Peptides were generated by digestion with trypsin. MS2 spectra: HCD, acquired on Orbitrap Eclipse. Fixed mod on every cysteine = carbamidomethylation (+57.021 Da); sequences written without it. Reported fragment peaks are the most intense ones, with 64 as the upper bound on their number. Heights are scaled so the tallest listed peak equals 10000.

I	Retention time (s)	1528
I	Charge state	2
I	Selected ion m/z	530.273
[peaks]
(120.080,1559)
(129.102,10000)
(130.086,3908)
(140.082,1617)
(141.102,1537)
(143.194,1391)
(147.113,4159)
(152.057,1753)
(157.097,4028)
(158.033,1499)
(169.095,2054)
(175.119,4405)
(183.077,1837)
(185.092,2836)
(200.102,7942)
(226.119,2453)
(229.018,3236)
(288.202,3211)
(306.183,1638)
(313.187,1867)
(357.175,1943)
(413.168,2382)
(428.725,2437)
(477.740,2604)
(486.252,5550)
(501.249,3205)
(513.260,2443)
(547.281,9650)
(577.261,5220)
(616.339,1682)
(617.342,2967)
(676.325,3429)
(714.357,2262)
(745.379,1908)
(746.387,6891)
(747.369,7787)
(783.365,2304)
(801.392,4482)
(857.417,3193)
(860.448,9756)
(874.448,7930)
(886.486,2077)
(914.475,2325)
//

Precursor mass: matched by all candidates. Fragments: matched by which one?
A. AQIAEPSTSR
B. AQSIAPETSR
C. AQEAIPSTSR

A = AQIAEPSTSR. Count of matched b and y ions: 8 for A, 3 for B and 5 for C.

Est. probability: 0.99
Fragment ions:
* 860.448 = y8
* 547.281 = y5
* 200.102 = b2
* 747.369 = y7
* 175.119 = y1
* 676.325 = y6
* 513.260 = b5
* 313.187 = b3
* 183.077 = b2-17